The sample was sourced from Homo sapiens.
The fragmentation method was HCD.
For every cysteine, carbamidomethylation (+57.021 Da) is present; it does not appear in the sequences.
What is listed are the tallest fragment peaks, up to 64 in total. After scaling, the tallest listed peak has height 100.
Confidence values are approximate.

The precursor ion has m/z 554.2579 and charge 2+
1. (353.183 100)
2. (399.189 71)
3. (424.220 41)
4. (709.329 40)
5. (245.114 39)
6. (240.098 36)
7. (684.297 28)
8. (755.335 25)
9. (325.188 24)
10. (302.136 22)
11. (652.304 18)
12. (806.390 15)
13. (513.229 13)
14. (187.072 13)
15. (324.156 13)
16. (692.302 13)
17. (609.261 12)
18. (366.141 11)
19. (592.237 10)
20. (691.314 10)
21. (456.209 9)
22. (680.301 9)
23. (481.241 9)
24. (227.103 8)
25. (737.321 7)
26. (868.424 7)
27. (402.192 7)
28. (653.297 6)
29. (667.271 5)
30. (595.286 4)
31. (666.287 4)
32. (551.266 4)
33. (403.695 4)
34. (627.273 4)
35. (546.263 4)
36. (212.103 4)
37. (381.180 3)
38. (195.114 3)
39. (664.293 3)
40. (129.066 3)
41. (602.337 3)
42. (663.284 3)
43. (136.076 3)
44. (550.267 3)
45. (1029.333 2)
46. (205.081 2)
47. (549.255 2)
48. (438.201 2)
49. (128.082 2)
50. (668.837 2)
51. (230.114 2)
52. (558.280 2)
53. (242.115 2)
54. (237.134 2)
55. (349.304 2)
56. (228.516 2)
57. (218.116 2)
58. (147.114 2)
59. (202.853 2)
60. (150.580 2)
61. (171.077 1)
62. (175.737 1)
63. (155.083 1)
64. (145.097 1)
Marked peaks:
129.066: internal-AG
155.083: internal-GP
187.072: y2-H2O
195.114: internal-PP
205.081: y2
212.103: a2
227.103: internal-PE
240.098: b2
302.136: y3
324.156: internal-PPE
325.188: a3
353.183: b3
381.180: y4-H2O
399.189: y4
424.220: b4
438.201: y5-H2O
456.209: y5
481.241: b5
513.229: y6
595.286: b6
609.261: y7-H2O
627.273: y7
652.304: b7
666.287: y8-H2O
667.271: y8-NH3
684.297: y8
691.314: b8-H2O
692.302: b8-NH3
709.329: b8
737.321: y9-H2O
755.335: y9
806.390: b9
868.424: y10
Candidates, best first:
- [Gln->pyro-Glu]-QQLAGNGGPPEG (confidence 99%)
Elemental formula: C46H70N14O18 | Bond coverage: 9 of 11 | Neutral mass: 1106.501 Da